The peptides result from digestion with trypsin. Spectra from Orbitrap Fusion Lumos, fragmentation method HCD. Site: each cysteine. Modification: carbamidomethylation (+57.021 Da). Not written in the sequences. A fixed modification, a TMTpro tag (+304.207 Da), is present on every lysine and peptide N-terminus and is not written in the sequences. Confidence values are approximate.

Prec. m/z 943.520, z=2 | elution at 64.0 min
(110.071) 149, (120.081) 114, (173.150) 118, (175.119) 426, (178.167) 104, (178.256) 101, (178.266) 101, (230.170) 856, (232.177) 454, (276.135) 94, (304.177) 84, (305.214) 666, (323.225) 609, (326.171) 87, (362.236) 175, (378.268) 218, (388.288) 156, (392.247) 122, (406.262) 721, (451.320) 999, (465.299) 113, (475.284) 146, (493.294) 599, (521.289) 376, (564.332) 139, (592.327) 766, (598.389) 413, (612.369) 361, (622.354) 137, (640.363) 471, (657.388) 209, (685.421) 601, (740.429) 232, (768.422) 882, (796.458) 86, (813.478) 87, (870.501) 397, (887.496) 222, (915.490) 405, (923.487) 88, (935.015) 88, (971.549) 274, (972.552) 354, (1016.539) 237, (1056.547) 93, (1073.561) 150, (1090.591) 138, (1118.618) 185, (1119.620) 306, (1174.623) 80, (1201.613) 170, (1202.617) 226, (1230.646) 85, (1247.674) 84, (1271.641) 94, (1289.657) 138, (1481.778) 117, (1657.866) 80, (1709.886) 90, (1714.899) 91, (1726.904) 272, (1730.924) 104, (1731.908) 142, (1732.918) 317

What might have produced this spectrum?
TSFQFTGQSFK (confidence 0.99)

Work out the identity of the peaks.
mz,ion
120.081,F immonium
276.135,internal FQ
305.214,tag ion
378.268,a1
406.262,b1
451.320,y1
465.299,a2
475.284,b2-H2O
493.294,b2
598.389,y2
612.369,a3
622.354,b3-H2O
640.363,b3
685.421,y3
740.429,a4
768.422,b4
796.458,y4-NH3
813.478,y4
870.501,y5
887.496,a5
915.490,b5
935.015,prec-NH3^2+
971.549,y6
1016.539,b6
1073.561,b7
1118.618,y7
1201.613,b8
1202.617,b8 M+1

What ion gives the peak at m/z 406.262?
The ion b1 gives the peak at m/z 406.262; it corresponds to the first residue (T), charge 1+.

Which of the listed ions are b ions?
b1, b2, b3, b4, b5, b6, b7 and b8.

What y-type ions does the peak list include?
y1, y2, y3, y4, y5, y6 and y7.